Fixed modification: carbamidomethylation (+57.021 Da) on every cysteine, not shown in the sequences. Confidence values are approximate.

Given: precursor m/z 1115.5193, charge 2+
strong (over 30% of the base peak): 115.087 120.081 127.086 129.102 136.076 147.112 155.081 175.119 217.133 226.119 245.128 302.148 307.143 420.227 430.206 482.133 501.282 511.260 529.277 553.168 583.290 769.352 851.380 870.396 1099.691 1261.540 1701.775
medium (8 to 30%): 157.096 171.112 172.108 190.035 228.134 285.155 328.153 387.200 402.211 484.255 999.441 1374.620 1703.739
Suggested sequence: VGAGPFPTELFDETGEYLCK
P(correct): 99%
Molecular formula: C101H148N22O33S
Explained intensity: 73%
Cleavages seen: 13 of 19
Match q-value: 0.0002
Precursor neutral mass: 2229.024 Da
Residues whose order the peaks leave open: V1-G2, P5-F6, P7-E9, F11-D12, G15-E16
Peak labels: {"y(1)": 147.112, "y(2)": 307.143, "y(3)": 420.227, "y(4)": 583.290, "y(6)": 769.352, "y(7)": 870.396, "y(8)": 999.441, "y(10)": 1261.540, "y(11)": 1374.620, "y(14)": 1701.775, "y(14)++": 851.380, "b(2)": 157.096, "b(3)": 228.134, "b(4)": 285.155, "b(6)": 529.277, "b(6)-H2O": 511.260, "a(2)": 129.102, "a(6)": 501.282, "internal-GP-CO": 127.086, "internal-GP": 155.081, "internal-PF-CO": 217.133, "internal-AGP": 226.119, "internal-PF": 245.128, "internal-GPF": 302.148, "immonium F": 120.081, "immonium Y": 136.076}

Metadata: The sample was digested using trypsin. The peptide ions were fragmented by HCD; the mass spectrometer was Q Exactive HF.